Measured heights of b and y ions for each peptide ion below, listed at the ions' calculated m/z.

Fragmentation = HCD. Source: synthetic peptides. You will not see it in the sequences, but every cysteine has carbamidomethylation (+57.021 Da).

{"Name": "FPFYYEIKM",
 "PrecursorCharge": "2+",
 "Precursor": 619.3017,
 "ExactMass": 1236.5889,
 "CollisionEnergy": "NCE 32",
 "m_z": [150.058, 245.128, 278.153, 391.237, 392.197, 520.280, 545.768, 555.260, 683.343, 718.324, 846.407, 847.366, 960.450, 993.475, 1090.528],
 "height": [246, 999, 813, 271, 183, 154, 940, 151, 400, 93, 610, 449, 115, 753, 159],
 "ann": ["y1", "b2", "y2", "y3", "b3", "y4", "y8++", "b4", "y5", "b5", "y6", "b6", "b7", "y7", "y8"]}

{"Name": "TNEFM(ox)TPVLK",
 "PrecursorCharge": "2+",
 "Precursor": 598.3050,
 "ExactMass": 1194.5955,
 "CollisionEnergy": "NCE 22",
 "m_z": [147.113, 216.098, 260.197, 345.140, 352.704, 359.265, 426.238, 456.318, 490.760, 492.209, 547.781, 557.366, 639.244, 704.401, 740.292, 851.470, 936.413, 980.512, 1049.497, 1094.555],
 "height": [441, 999, 209, 615, 11, 24, 36, 410, 99, 131, 261, 353, 110, 514, 90, 767, 57, 821, 124, 27],
 "ann": ["y1", "b2", "y2", "b3", "y6++", "y3", "y7++", "y4", "y8++", "b4", "y9++", "y5", "b5", "y6", "b6", "y7", "b8", "y8", "b9", "y9"]}

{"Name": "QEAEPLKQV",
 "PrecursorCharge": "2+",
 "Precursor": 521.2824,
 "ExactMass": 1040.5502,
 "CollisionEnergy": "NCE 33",
 "m_z": [118.086, 246.145, 258.108, 292.692, 329.146, 357.213, 374.240, 458.188, 462.743, 487.324, 555.241, 584.377, 713.419, 784.456, 796.420, 913.499, 924.479],
 "height": [84, 254, 244, 167, 123, 68, 461, 87, 93, 88, 19, 999, 63, 134, 67, 38, 20],
 "ann": ["y1", "y2", "b2", "y5++", "b3", "y6++", "y3", "b4", "b8++", "y4", "b5", "y5", "y6", "y7", "b7", "y8", "b8"]}

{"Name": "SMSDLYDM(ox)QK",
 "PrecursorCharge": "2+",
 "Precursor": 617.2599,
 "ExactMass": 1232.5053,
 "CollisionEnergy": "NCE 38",
 "m_z": [147.113, 219.080, 275.171, 306.112, 421.139, 422.207, 508.224, 537.234, 697.286, 700.297, 813.381, 928.408, 1015.440],
 "height": [283, 999, 278, 126, 124, 639, 30, 603, 34, 621, 227, 127, 306],
 "ann": ["y1", "b2", "y2", "b3", "b4", "y3", "y8++", "y4", "b6", "y5", "y6", "y7", "y8"]}

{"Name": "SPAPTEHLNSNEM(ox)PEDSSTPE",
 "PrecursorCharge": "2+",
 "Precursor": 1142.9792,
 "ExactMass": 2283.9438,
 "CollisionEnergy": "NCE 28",
 "m_z": [148.060, 185.092, 245.113, 256.129, 346.161, 353.182, 433.193, 520.225, 583.272, 635.252, 639.291, 712.809, 720.331, 761.336, 764.294, 825.857, 833.415, 861.347, 883.370, 926.886, 947.458, 970.402, 1008.383, 1015.418, 1020.926, 1034.490, 1148.533, 1277.576, 1424.611, 1650.706, 1765.733, 1852.765, 1939.797],
 "height": [12, 40, 999, 47, 140, 5, 6, 10, 19, 13, 30, 68, 26, 12, 16, 52, 75, 187, 112, 103, 80, 28, 22, 22, 96, 47, 59, 122, 381, 34, 28, 12, 9],
 "ann": ["y1", "b2", "y2", "b3", "y3", "b4", "y4", "y5", "b6", "y6", "b12++", "b13++", "b7", "b14++", "y7", "b15++", "b8", "y8", "b16++", "b17++", "b9", "b18++", "y9", "y18++", "b19++", "b10", "b11", "b12", "b13", "b15", "b16", "b17", "b18"]}

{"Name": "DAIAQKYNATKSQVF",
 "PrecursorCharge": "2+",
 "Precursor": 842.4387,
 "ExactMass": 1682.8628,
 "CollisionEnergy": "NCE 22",
 "m_z": [187.071, 265.155, 300.155, 371.193, 393.213, 480.245, 499.251, 608.340, 627.346, 646.336, 657.346, 692.865, 709.388, 710.365, 749.407, 759.899, 780.425, 784.925, 790.409, 894.468, 904.452, 975.489, 1057.531, 1076.537, 1185.626, 1204.632, 1384.722],
 "height": [37, 39, 212, 155, 32, 83, 96, 84, 53, 24, 46, 204, 71, 411, 76, 999, 45, 162, 122, 73, 84, 88, 112, 101, 61, 130, 23],
 "ann": ["b2", "y2", "b3", "b4", "y3", "y4", "b5", "y5", "b6", "b12++", "y11++", "y12++", "y6", "b13++", "y13++", "b14++", "y7", "y14++", "b7", "y8", "b8", "b9", "y9", "b10", "y10", "b11", "y12"]}

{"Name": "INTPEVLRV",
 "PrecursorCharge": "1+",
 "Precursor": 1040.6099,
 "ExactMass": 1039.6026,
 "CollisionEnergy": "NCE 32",
 "m_z": [228.134, 329.182, 387.271, 486.340, 555.277, 654.346, 712.435, 767.430, 813.483, 923.531],
 "height": [196, 461, 351, 999, 349, 553, 790, 219, 192, 638],
 "ann": ["b2", "b3", "y3", "y4", "b5", "b6", "y6", "b7", "y7", "b8"]}